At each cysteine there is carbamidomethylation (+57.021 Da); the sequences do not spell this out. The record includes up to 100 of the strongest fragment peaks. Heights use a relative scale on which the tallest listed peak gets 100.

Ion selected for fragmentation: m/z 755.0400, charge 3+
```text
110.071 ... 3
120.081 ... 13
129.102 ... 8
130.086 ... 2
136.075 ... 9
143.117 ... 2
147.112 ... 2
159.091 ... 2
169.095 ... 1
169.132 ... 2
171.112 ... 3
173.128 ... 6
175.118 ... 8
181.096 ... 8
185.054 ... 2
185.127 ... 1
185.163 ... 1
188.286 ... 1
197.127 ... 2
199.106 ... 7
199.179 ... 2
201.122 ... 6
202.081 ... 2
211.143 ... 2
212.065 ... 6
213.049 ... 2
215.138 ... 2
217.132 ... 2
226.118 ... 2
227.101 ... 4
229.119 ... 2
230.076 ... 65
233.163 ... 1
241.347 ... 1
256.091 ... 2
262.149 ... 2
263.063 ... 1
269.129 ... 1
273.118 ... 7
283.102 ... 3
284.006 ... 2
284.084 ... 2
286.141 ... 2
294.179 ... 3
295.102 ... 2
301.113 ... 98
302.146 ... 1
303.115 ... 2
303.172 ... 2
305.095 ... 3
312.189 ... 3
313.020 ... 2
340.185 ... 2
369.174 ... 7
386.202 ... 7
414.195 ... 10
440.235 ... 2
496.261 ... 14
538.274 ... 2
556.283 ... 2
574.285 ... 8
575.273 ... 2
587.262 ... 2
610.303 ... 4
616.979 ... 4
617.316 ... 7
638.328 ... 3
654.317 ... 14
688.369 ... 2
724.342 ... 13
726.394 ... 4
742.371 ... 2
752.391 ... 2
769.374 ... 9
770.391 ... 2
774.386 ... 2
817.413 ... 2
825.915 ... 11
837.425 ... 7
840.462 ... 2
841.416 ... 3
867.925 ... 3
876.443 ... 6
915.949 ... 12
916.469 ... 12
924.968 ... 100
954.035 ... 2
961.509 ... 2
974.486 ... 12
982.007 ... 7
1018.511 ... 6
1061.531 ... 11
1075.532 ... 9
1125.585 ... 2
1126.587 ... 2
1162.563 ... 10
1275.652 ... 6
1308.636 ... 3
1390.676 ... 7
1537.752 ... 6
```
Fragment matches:
y1: 175.12
y2: 262.15
y4: 496.26
y5: 610.30
y6: 724.34
y7: 837.43
y8: 974.49
y10: 1162.56
y11: 1275.65
y11^2: 638.33
y12: 1390.68
y13: 1537.75
y13^2: 769.37
y14^2: 825.92
y15^2: 876.44
y16^2: 924.97
b2: 230.08
b3: 301.11
b4: 414.20
y15-17^2: 867.93
b2-18: 212.07
b2-17: 213.05
b3-18: 283.10
b3-17: 284.08
a2: 202.08
a3: 273.12
a4: 386.20
int. PT-28: 171.11
int. PT-18: 181.10
int. AI: 185.13
int. TI-18: 197.13
int. PT: 199.11
int. DL-28: 201.12
int. IP: 211.14
int. TI: 215.14
int. DL: 229.12
int. IPT-18: 294.18
int. IPT: 312.19
int. PTIFD: 574.29
immonium H: 110.07
immonium F: 120.08
Best hit: DNAIPTIFDLTSHLNNPHSR selected as M+1
Confidence: good
PTMs: none | Elemental formula: C98H152N30O32 | Bonds covered: 16 of 19

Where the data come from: Sample source (organism): Homo sapiens. The peptides come from proteins digested with trypsin. Fragmentation method: HCD.